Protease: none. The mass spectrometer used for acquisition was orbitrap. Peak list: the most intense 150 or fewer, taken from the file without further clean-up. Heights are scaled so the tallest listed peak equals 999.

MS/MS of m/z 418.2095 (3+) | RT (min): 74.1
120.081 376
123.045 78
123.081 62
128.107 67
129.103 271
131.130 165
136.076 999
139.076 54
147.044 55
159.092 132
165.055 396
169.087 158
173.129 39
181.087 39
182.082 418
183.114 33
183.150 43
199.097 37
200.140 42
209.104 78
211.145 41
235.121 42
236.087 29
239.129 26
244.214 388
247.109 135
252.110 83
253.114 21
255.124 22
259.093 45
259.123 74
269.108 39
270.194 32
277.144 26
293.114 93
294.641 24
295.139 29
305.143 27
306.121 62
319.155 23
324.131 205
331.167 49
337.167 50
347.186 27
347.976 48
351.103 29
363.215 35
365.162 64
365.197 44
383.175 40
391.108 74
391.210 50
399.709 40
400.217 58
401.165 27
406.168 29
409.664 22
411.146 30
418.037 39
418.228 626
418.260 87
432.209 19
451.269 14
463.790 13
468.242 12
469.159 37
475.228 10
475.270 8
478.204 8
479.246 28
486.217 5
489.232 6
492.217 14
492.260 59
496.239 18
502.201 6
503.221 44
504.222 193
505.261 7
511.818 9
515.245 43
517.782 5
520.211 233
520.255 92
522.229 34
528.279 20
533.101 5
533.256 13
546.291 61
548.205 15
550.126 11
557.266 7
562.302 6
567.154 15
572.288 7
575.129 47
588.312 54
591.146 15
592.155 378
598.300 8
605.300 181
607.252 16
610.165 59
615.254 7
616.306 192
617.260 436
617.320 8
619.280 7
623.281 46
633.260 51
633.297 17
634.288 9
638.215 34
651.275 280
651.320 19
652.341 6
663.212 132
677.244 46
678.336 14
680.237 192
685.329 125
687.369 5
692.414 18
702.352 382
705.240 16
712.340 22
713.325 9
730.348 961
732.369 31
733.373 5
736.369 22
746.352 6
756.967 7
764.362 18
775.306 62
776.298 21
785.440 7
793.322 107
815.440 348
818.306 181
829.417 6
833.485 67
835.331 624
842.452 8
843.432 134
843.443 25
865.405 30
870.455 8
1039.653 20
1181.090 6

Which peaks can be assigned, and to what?
imm. Y = 136.076; b6+ = 730.348; PHMHN internal = 617.260; y1+ = 182.082; a6+ = 702.352; a7+ = 815.440; HMHN internal = 520.211; b5+ = 616.306; b7+ = 843.432; y2-H2O+ = 293.114; a5+ = 588.312; PHMH internal = 503.221; HNI internal = 365.197; a2+ = 183.150; b2+ = 211.145; HMH internal = 406.168; b4+ = 479.246; b6-H2O+ = 712.340; MHNI internal = 496.239; b6-NH3+ = 713.325; b5-H2O+ = 598.300

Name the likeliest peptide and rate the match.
{"LPHMHNIVEY": "99%"}

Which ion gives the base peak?
The annotation at m/z 136.076 is imm. Y, which stands for the immonium ion of tyrosine.

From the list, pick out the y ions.
y1.

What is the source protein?
Transportin-1 (TNPO1, Q92973), residues 259 to 268.